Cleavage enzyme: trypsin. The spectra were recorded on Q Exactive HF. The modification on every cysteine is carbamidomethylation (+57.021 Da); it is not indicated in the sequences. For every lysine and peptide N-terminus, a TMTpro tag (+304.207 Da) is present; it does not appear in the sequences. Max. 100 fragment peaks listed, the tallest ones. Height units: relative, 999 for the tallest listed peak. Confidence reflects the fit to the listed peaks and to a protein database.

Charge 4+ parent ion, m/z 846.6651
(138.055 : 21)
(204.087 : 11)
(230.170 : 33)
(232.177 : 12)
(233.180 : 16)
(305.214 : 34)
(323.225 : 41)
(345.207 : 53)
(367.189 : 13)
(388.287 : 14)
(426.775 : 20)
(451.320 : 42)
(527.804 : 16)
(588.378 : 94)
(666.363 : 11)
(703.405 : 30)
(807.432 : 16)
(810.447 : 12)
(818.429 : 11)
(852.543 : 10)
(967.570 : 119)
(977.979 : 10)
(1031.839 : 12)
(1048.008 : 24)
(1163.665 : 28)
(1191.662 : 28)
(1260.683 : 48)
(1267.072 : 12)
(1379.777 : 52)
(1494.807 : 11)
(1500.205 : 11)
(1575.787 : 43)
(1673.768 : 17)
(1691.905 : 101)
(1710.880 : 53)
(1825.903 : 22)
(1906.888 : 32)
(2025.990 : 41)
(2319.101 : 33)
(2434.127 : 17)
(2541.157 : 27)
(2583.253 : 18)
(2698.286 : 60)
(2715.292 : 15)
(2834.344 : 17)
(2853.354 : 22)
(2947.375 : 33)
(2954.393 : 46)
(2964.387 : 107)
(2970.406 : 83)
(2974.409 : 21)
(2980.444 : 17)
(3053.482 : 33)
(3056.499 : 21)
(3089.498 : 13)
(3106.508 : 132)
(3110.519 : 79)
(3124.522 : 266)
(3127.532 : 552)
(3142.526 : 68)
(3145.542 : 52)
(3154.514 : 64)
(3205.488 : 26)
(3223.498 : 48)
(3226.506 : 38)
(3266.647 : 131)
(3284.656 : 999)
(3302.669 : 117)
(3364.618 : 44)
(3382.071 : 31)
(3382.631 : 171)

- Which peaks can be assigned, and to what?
  451.320 is y(1); 588.378 is y(2); 703.405 is y(3); 818.429 is y(4); 1379.777 is y(6); 1494.807 is y(7); 1710.880 is y(9); 1825.903 is y(10); 977.979 is y(11)²⁺; 2025.990 is y(12); 852.543 is b(2); 426.775 is b(2)²⁺; 967.570 is b(3); 527.804 is b(4)²⁺; 1191.662 is b(5); 1673.768 is b(9); 1048.008 is y(13)-H3PO4²⁺; 2319.101 is y(15)-H3PO4; 2434.127 is y(16)-H3PO4; 1260.683 is b(6)-H3PO4; 666.363 is b(7)-H3PO4²⁺; 1575.787 is b(9)-H3PO4; 1906.888 is b(12)-H3PO4; 2583.253 is b(15)-H3PO4; 2698.286 is b(16)-H3PO4; 1163.665 is a(5); 305.214 is intact tag

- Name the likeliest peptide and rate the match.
  KDDSHS[Phospho]AEDSEDEKDDHK - 99%

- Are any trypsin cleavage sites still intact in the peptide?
  2 altogether: after K1 and K14.